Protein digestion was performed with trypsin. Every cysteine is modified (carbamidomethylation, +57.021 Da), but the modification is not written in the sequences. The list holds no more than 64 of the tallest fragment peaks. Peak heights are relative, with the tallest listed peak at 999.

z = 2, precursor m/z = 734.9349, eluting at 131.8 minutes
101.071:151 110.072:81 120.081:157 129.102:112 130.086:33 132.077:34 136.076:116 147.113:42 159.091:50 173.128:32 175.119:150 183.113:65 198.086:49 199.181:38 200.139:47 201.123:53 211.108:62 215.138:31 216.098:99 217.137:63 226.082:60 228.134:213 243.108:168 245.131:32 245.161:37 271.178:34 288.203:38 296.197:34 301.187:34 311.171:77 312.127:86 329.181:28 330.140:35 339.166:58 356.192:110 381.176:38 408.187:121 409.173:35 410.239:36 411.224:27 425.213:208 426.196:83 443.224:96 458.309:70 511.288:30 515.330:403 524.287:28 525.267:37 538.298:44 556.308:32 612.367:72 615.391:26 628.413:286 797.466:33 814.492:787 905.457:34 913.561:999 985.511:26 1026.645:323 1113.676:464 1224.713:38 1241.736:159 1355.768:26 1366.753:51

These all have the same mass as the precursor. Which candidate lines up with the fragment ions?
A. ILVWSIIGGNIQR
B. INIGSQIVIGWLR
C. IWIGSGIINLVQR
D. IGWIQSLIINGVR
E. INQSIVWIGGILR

E
Counting the matched b and y ions gives 2 for A, 5 for B, 3 for C, 2 for D and 15 for E.

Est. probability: 99%
Ion assignments: Imm-Q at 101.07 | Imm-W at 159.09 | internal SI-CO at 173.13 | y1 at 175.12 | internal SI-H2O at 183.11 | internal QS-H2O at 198.09 | a2 at 200.14 | internal SI at 201.12 | b2-NH3 at 211.11 | internal QS at 216.10 | b2 at 228.13 | internal NQ at 243.11 | y2-NH3 at 271.18 | y2 at 288.20 | internal QSI-H2O at 311.17 | internal QSI at 329.18 | internal NQS at 330.14 | b3-NH3 at 339.17 | b3 at 356.19 | b4-H2O at 425.21 | b4-NH3 at 426.20 | b4 at 443.22 | y4 at 458.31 | y5 at 515.33 | b5-H2O at 538.30 | b5 at 556.31 | y11-H2O^2 at 612.37 | y6 at 628.41 | y7-NH3 at 797.47 | y7 at 814.49 | y8 at 913.56 | y9 at 1026.65 | y10 at 1113.68 | y11-NH3 at 1224.71 | y11 at 1241.74 | y12 at 1355.77